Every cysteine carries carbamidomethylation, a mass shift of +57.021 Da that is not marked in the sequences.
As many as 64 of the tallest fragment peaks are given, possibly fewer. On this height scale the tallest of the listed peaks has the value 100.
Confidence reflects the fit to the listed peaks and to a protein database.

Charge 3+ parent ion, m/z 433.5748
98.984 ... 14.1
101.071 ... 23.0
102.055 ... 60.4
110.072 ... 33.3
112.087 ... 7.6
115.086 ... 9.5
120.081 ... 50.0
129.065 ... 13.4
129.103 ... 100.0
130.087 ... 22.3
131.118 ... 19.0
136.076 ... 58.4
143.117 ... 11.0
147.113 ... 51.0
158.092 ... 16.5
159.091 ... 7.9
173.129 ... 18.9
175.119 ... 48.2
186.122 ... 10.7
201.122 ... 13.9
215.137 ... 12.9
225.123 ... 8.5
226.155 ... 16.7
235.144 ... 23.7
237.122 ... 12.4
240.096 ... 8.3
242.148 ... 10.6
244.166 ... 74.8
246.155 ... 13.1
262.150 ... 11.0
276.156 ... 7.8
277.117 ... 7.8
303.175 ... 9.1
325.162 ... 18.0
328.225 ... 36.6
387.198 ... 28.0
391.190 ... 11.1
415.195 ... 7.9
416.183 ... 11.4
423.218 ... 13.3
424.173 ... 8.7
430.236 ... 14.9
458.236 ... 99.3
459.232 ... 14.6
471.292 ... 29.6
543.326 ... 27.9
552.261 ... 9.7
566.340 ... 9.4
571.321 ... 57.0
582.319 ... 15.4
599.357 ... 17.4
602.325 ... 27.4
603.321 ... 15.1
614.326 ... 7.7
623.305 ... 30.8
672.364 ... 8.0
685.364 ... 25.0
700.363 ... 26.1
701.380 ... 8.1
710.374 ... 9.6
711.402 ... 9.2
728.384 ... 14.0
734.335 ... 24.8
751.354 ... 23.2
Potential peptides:
#1 RTEALEQGGLPK (0.99)
PTMs: none | Formula: C55H95N17O19 | Precursor error: +2.7 ppm | Share of listed intensity explained: 45% | Bond coverage: 7 of 11 | Observed mass: 1297.703 Da
Assigned peaks:
immonium Q 101.071
immonium E 102.055
immonium R-17 112.087
y1-18 129.103
y1-17 130.087
y1 147.113
y2-18 226.155
y2 244.166
b3 387.198
b4 458.236
y5 471.292
a5 543.326
b5 571.321
y6-17 582.319
y6 599.357
a6 672.364
b6 700.363

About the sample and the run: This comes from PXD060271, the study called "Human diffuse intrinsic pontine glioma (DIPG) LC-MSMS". Species of origin: Homo sapiens. The sample was digested using trypsin. Fragmentation by HCD; spectra measured on Q Exactive HF.